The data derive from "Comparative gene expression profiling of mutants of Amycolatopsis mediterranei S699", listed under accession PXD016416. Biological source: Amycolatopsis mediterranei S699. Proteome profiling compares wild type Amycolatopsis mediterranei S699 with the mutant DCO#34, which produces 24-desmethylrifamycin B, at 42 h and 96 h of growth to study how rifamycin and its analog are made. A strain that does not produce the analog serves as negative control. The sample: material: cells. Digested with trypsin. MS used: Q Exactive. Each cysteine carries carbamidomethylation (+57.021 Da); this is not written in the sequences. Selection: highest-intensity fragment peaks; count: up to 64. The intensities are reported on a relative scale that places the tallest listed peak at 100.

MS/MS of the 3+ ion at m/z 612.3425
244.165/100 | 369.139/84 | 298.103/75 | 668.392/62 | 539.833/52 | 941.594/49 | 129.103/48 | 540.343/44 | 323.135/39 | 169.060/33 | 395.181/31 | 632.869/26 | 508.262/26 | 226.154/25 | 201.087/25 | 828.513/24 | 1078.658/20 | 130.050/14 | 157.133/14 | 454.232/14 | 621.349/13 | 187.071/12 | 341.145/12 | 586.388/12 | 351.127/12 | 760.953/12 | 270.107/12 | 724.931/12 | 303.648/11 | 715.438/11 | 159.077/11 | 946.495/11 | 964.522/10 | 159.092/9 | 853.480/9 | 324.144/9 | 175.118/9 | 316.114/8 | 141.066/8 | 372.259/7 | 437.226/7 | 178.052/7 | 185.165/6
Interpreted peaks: 244.165 is y2 | 372.259 is y3 | 586.388 is y5 | 715.438 is y6 | 828.513 is y7 | 941.594 is y8 | 1078.658 is y9 | 539.833 is y9++ | 632.869 is y10++ | 668.392 is y11++ | 724.931 is y12++ | 853.480 is y15++ | 187.071 is b2 | 316.114 is b3 | 129.103 is y1-H2O | 226.154 is y2-H2O | 169.060 is b2-H2O | 298.103 is b3-H2O | 369.139 is b4-H2O | 159.077 is a2 | 201.087 is EA internal | 324.144 is WH internal | 395.181 is AWH internal | 437.226 is WHL internal | 508.262 is IAWH internal | 159.092 is immonium W
Best hit: EGEAIAWHLLETLKPK (very high)
Modifications: none
Elemental formula: C85H135N21O24
Error: +3.7 ppm
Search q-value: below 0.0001
Protein: DNA topoisomerase 1 (topA, A0A9R0P769)
Residues: 117-132
Protein's organism: Amycolatopsis mediterranei
Order taken from the database: T12-L13, P15-K16